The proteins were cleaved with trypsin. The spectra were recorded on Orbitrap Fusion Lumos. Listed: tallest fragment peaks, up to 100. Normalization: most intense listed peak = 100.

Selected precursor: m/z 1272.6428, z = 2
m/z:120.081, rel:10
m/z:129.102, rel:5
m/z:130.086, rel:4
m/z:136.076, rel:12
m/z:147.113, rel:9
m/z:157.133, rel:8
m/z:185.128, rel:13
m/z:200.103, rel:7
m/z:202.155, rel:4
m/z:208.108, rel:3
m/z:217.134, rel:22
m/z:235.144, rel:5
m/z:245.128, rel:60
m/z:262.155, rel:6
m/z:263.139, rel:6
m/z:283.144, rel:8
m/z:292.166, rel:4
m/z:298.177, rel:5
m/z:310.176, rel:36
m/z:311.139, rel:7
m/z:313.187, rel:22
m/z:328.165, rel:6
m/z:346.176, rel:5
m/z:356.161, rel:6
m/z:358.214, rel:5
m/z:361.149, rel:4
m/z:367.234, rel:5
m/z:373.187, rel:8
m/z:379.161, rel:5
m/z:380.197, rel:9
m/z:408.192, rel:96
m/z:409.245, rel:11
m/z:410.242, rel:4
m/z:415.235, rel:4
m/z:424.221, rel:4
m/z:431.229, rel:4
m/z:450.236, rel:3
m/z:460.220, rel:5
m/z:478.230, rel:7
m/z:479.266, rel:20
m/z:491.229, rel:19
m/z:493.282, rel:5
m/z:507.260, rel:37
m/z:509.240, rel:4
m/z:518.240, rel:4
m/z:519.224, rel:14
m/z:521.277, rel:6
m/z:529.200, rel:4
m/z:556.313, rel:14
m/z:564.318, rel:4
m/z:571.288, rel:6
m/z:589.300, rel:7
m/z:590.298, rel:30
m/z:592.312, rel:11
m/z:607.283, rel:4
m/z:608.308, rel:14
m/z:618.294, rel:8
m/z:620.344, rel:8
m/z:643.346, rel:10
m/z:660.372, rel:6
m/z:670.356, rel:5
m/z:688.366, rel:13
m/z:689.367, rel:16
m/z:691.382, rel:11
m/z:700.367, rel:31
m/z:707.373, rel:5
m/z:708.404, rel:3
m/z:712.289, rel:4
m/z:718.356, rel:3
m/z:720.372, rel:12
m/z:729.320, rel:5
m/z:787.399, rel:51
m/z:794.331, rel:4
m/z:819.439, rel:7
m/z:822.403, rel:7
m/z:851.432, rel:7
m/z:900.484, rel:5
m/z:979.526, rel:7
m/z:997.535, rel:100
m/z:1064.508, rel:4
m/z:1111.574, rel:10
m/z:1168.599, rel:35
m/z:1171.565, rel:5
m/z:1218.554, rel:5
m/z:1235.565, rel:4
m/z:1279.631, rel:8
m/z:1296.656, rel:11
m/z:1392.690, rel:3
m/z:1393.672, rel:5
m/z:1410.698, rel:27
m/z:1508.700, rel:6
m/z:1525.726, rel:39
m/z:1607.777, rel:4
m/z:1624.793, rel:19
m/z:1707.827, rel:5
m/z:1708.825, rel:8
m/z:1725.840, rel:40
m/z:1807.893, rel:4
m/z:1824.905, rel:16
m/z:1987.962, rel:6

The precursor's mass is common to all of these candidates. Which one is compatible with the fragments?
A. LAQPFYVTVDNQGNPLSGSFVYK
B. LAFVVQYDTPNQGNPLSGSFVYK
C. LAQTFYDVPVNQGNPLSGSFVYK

Candidate A, LAQPFYVTVDNQGNPLSGSFVYK. Ion types: b and y; matched: 23 for A, 14 for B and 15 for C.

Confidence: very high, 99%
Matched peaks: {"y1": 147.113, "y2": 310.176, "y3": 409.245, "y4": 556.313, "y5": 643.346, "y6": 700.367, "y7": 787.399, "y8": 900.484, "y9": 997.535, "y10": 1111.574, "y11": 1168.599, "y12": 1296.656, "y13": 1410.698, "y14": 1525.726, "y15": 1624.793, "y16": 1725.840, "y17": 1824.905, "y18": 1987.962, "b2": 185.128, "b3": 313.187, "b4": 410.242, "b6": 720.372, "b7": 819.439, "y1-H2O": 129.102, "y1-NH3": 130.086, "y2-H2O": 292.166, "y9-H2O": 979.526, "y12-NH3": 1279.631, "y13-H2O": 1392.690, "y13-NH3": 1393.672, "y14-NH3": 1508.700, "y15-NH3": 1607.777, "y16-H2O": 1707.827, "y16-NH3": 1708.825, "y17-NH3": 1807.893, "a2": 157.133, "AQ internal": 200.103, "PF-CO internal": 217.134, "YV-CO internal": 235.144, "PF internal": 245.128, "YV internal": 263.139, "FY-CO internal": 283.144, "PLS internal": 298.177, "FY internal": 311.139, "QPF internal": 373.187, "SGSF internal": 379.161, "PFY internal": 408.192, "PFYV internal": 507.260, "PLSGSF internal": 589.300, "PFYVT internal": 608.308, "PFYVTV internal": 707.373, "imm(F)": 120.081, "imm(Y)": 136.076}